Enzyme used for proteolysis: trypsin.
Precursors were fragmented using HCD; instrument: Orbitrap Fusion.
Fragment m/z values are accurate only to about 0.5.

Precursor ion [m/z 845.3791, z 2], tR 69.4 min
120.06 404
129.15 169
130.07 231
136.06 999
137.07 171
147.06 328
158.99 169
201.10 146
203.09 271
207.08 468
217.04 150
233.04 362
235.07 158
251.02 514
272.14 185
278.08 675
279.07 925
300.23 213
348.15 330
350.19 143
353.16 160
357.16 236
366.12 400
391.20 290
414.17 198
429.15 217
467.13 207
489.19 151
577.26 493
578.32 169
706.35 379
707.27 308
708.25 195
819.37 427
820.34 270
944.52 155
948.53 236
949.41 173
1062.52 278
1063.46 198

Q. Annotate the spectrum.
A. 147.06: y1 +K; 278.08: y2 +M; 391.20: y3 +I; 577.26: y4 +W; 706.35: y5 +E; 819.37: y6 +I; 948.53: y7 +E; 1062.52: y8 +N; 279.07: b2 +YD; 366.12: b3 +S; 129.15: y1-H2O; 130.07: y1-NH3; 348.15: b3-H2O; 251.02: a2; 120.06: imm. F; 158.99: imm. W; 578.32: y4 isotope; 820.34: y6 isotope; 949.41: y7 isotope; 1063.46: y8 isotope

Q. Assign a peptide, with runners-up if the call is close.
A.
* YDSFDNEIEWIMK	0.99

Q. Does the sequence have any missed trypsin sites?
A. It has none.

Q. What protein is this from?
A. Putative glutamine amidotransferase YLR126C (YLR126C, Q12288), residues 78 to 90.

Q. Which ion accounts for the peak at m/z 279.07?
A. The m/z 279.07 peak is b2, meaning the first 2 residues (YD), charge 1+.